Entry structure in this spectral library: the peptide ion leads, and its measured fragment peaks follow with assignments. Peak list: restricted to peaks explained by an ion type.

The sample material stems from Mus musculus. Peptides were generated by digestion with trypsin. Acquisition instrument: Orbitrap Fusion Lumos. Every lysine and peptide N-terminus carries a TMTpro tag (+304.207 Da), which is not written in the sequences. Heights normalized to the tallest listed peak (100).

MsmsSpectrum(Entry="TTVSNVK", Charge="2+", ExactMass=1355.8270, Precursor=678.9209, peak_list=[
    (202.082,3,"internal SN"),
    (305.214,34,"cleaved tag"),
    (378.267,10,"a1+"),
    (406.262,53,"b1+"),
    (451.319,100,"y1+"),
    (479.314,7,"a2+"),
    (489.299,11,"b2-H2O+"),
    (507.309,51,"b2+"),
    (550.388,34,"y2+"),
    (578.383,21,"a3+"),
    (588.367,14,"b3-H2O+"),
    (606.377,56,"b3+"),
    (664.431,30,"y3+"),
    (675.398,6,"b4-H2O+"),
    (693.409,34,"b4+"),
    (733.451,2,"y4-H2O+"),
    (751.462,80,"y4+"),
    (779.458,10,"a5+"),
    (789.441,12,"b5-H2O+"),
    (807.451,76,"b5+"),
    (850.530,22,"y5+"),
    (878.525,15,"a6+"),
    (888.506,3,"b6-H2O+"),
    (906.519,65,"b6+"),
    (951.577,30,"y6+")
])
Confidence in the match: 0.99

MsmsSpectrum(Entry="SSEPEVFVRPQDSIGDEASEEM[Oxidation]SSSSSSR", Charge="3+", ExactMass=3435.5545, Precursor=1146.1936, peak_list=[
    (175.118,25,"y1+"),
    (392.244,14,"b1+"),
    (479.279,18,"b2+"),
    (580.325,18,"a3+"),
    (608.318,66,"b3+"),
    (610.278,18,"y6+"),
    (668.363,33,"b9++"),
    (697.310,23,"y7+"),
    (780.347,23,"y8-CH4SO+"),
    (834.417,42,"b5+"),
    (909.386,17,"y9-CH4SO+"),
    (933.481,36,"b6+"),
    (938.491,26,"b14++"),
    (1080.544,17,"b7+"),
    (1089.031,28,"b17++"),
    (1140.518,22,"precursor-NH3+++"),
    (1196.499,36,"y12-CH4SO+"),
    (1318.687,17,"b9-NH3+"),
    (1325.541,92,"y13-CH4SO+"),
    (1389.536,35,"y13+"),
    (1675.854,100,"b12+"),
    (1697.703,85,"y17-CH4SO+"),
    (2048.018,43,"b16+"),
    (2765.240,76,"y26-CH4SO+")
])
Confidence in the match: 0.99

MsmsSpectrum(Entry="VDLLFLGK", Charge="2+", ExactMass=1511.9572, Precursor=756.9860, peak_list=[
    (120.080,5,"imm(F)"),
    (229.118,3,"internal DL"),
    (305.214,28,"cleaved tag"),
    (342.202,5,"internal DLL"),
    (376.287,20,"a1+"),
    (404.282,45,"b1+"),
    (451.319,33,"y1+"),
    (489.269,3,"internal DLLF"),
    (508.341,70,"y2+"),
    (519.309,100,"b2+"),
    (604.399,8,"a3+"),
    (621.425,47,"y3+"),
    (632.393,60,"b3+"),
    (717.483,10,"a4+"),
    (745.477,78,"b4+"),
    (768.493,45,"y4+"),
    (864.551,12,"y5-NH3+"),
    (881.577,20,"y5+"),
    (892.545,74,"b5+"),
    (977.631,3,"y6-NH3+"),
    (994.661,21,"y6+"),
    (1005.630,35,"b6+"),
    (1062.650,9,"b7+"),
    (1109.686,21,"y7+")
])
Confidence in the match: 0.99

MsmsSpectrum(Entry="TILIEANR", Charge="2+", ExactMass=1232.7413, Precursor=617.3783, peak_list=[
    (158.092,17,"y1-NH3+"),
    (175.118,100,"y1+"),
    (272.135,28,"y2-NH3+"),
    (305.214,34,"cleaved tag"),
    (343.172,18,"y3-NH3+"),
    (360.198,88,"y3+"),
    (406.261,37,"b1+"),
    (489.242,15,"y4+"),
    (519.346,38,"b2+"),
    (602.324,15,"y5+"),
    (608.369,10,"precursor-H2O++"),
    (632.430,89,"b3+"),
    (715.408,24,"y6+"),
    (745.514,37,"b4+"),
    (828.494,23,"y7+"),
    (874.556,34,"b5+"),
    (945.593,14,"b6+")
])
Confidence in the match: 0.99